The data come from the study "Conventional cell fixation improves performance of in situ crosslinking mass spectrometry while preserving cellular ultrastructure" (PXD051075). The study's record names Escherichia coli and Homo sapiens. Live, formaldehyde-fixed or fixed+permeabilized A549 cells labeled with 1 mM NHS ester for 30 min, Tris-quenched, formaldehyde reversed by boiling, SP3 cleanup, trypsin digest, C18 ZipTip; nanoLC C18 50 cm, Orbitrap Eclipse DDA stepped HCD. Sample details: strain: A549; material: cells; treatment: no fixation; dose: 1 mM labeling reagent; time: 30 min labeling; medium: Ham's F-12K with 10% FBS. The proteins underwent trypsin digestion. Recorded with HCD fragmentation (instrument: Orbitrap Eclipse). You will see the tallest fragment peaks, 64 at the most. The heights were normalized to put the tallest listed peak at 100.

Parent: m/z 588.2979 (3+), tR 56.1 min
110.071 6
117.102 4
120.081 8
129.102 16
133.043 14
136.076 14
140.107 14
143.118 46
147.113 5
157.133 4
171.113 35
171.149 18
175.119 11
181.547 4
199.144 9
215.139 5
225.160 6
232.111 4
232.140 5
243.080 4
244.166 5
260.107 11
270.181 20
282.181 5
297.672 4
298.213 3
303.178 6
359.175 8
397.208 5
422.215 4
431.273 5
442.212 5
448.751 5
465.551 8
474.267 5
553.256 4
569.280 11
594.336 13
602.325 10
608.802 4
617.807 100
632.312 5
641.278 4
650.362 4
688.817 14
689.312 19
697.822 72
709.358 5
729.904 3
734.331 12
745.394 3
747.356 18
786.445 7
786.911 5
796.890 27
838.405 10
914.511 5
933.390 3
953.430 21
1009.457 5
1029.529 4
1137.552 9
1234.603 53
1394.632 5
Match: AVVVC[Carbamidomethyl]PK[Propionyl]DEDYKQR 0.90
Mods: carbamidomethylation on C5 and propionylation on K7 | Molecular formula: C76H123N21O25S | Calculated monoisotopic mass: 1761.8720 Da | Matched intensity: 78% | Observed mass: 1761.872 Da | Stretches of unproven order: A1-V2
Peak annotations: 617.807 y9²⁺, 697.822 y10²⁺, 1234.603 y9, 143.118 a2, 171.113 b2, 796.890 y12²⁺, 953.430 y7, 270.181 b3, 689.312 y10-NH3²⁺, 747.356 y11²⁺, 171.149 VV-CO internal, 133.043 C(cam) immonium, 688.817 y10-H2O²⁺, 136.076 Y immonium, 594.336 y4, 175.119 y1, 569.280 y8²⁺, 260.107 VC[Carbamidomethyl] internal, 838.405 y6, 1137.552 y8, 199.144 VV internal, 359.175 VVC[Carbamidomethyl] internal, 303.178 y2, 709.358 y5, 442.212 C[Carbamidomethyl]PK[Propionyl] internal, 282.181 PK[Propionyl] internal, 1394.632 y10, 397.208 PK[Propionyl]D internal, 431.273 y3, 297.672 y4²⁺, 641.278 PK[Propionyl]DED internal, 232.111 VC[Carbamidomethyl]-CO internal, 608.802 y9-H2O²⁺, 298.213 VVV internal